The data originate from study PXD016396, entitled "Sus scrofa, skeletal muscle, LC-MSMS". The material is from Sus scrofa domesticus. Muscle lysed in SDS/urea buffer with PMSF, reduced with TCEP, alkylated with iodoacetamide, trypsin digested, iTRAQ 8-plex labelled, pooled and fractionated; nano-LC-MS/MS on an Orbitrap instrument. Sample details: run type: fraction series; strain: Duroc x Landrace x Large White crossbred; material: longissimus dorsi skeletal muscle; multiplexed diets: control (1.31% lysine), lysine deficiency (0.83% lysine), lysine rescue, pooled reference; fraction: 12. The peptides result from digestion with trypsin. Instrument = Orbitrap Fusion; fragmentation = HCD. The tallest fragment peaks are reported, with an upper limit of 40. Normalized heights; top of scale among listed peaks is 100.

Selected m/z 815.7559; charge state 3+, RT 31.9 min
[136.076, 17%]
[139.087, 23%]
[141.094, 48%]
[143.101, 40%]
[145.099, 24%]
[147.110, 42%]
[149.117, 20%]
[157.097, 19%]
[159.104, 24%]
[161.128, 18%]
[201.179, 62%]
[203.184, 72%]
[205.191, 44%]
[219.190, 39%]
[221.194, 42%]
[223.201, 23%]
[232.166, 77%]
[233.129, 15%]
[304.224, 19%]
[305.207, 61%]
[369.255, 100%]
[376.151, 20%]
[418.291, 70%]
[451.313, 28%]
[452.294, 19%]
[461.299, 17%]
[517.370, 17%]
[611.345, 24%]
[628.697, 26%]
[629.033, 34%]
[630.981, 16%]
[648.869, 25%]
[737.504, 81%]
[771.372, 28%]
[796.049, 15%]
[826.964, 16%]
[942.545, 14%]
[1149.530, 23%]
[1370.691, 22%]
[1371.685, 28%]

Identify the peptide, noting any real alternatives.
[+304.2054]-K[+304.2054]PSPYDGGTYC[+57.0215]C[+57.0215]K[+304.2054] (confidence 99%)

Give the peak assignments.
{"136.076": "Imm-Y", "369.255": "b1++", "451.313": "y1", "452.294": "b3-H2O++", "461.299": "b3++", "611.345": "y2", "648.869": "b6++", "737.504": "b1", "771.372": "y3", "1149.530": "y7"}

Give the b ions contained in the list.
b1, b3 and b6.

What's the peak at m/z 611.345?
That peak, m/z 611.345, is y2: the last 2 residues (CK), charge 1+.

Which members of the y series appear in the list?
y1, y2, y3 and y7.

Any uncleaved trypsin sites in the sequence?
None.